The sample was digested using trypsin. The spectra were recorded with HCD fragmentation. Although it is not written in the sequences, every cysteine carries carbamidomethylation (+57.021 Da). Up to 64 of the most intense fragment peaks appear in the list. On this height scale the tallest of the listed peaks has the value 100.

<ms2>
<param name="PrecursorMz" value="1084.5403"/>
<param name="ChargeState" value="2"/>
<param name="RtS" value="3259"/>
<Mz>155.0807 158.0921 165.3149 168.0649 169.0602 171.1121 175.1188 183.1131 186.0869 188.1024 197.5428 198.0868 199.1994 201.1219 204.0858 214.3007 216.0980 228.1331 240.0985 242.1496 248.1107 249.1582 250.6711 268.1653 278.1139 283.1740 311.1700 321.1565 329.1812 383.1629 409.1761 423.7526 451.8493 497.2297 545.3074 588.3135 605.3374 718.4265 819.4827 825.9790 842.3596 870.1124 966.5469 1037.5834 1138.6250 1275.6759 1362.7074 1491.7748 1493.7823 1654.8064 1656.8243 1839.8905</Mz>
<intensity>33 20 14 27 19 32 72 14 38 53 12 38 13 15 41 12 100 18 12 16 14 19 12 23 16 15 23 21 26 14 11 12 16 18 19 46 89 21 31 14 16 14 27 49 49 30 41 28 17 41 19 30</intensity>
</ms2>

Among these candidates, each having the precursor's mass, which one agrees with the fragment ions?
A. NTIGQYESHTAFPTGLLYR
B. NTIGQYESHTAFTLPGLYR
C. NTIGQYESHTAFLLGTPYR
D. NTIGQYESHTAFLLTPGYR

(B)
The b and y ion matches total 12 for A, 14 for B, 12 for C and 12 for D.

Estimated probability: 99%
Fragment assignments:
216.0980  b2
605.3374  y5
175.1188  y1
188.1024  a2
1138.6250  y10
1037.5834  y9
588.3135  y5-NH3
1654.8064  y14
1362.7074  y12
186.0869  int(GQ)
198.0868  b2-H2O
155.0807  int(PG)
171.1121  int(IG)
819.4827  y7
1275.6759  y11
1839.8905  y16
1491.7748  y13
966.5469  y8
329.1812  b3
311.1700  b3-H2O
268.1653  int(LPG)
718.4265  y6
321.1565  y2-NH3
158.0921  y1-NH3
497.2297  b5-NH3